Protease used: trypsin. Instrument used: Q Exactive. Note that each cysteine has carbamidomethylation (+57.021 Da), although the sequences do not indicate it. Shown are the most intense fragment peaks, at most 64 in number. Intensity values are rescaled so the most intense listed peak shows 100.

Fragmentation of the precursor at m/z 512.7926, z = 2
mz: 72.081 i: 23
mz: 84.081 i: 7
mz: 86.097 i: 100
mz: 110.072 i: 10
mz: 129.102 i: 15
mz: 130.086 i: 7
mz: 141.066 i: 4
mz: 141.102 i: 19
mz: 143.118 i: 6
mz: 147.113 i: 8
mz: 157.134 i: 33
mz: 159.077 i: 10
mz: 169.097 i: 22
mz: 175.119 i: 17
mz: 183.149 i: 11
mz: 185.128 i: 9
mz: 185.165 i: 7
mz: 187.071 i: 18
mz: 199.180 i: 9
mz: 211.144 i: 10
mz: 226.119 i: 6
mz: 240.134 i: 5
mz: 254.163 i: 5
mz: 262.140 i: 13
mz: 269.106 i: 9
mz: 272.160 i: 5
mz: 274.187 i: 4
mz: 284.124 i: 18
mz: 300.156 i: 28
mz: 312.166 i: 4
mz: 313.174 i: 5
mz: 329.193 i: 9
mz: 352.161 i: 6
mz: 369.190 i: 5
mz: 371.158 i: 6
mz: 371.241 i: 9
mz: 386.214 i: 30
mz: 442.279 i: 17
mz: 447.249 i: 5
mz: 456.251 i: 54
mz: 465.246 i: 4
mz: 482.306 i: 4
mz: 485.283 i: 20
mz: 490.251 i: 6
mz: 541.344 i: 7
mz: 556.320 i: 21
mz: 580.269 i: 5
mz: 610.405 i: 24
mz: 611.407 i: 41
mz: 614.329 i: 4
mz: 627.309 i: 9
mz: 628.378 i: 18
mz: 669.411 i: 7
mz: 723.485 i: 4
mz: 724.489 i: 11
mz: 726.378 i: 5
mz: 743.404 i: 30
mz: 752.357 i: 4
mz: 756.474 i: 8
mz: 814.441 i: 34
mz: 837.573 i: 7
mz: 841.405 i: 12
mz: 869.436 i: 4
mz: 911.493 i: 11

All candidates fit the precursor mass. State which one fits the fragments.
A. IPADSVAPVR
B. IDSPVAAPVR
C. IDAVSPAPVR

IPADSVAPVR, candidate A. In terms of matched b and y ions, the counts are 11 for A, 6 for B and 7 for C.

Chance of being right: 0.99
Annotated peaks:
175.119 y1
274.187 y2
371.241 y3
442.279 y4
541.344 y5
628.378 y6
743.404 y7
814.441 y8
911.493 y9
456.251 y9^2+
211.144 b2
726.378 y7-NH3
447.249 y9-H2O^2+
183.149 a2
141.102 internal PA-CO
159.077 internal AD-CO
169.097 internal PA
187.071 internal AD
284.124 internal PAD
371.158 internal PADS
72.081 immonium V
86.097 immonium L/I